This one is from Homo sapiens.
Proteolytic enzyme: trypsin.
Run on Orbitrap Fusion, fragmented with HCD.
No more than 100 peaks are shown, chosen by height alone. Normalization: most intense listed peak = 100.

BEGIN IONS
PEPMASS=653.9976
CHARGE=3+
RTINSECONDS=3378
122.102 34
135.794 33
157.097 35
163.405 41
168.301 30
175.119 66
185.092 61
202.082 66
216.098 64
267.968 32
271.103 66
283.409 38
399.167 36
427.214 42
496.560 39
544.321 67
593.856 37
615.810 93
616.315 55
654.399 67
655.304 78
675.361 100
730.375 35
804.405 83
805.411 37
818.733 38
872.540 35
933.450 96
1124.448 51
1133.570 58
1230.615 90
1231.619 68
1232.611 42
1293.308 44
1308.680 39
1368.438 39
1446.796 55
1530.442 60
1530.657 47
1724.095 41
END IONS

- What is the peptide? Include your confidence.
  SNSISQIPSLEEMQQLR, probability 99%

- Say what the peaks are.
  675.361 y5; 933.450 y7; 615.810 y10^2; 1230.615 y10; 804.405 y6; 1231.619 y10 iso1; 544.321 y4; 175.119 y1; 271.103 b3-H2O; 202.082 b2; 216.098 SQ internal; 185.092 PS internal; 1133.570 y9; 616.315 y10^2 iso1; 805.411 y6 iso1; 157.097 PS-CO internal; 730.375 b7

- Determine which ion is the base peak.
  That peak, m/z 675.361, is y5: the last 5 residues (MQQLR), charge 1+.

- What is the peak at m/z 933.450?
  m/z 933.450 corresponds to y7, i.e. the last 7 residues (EEMQQLR), charge 1+.

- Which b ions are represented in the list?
  b2 and b7.

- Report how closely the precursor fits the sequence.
  Calc. m/z 653.9983, error -1.1 ppm.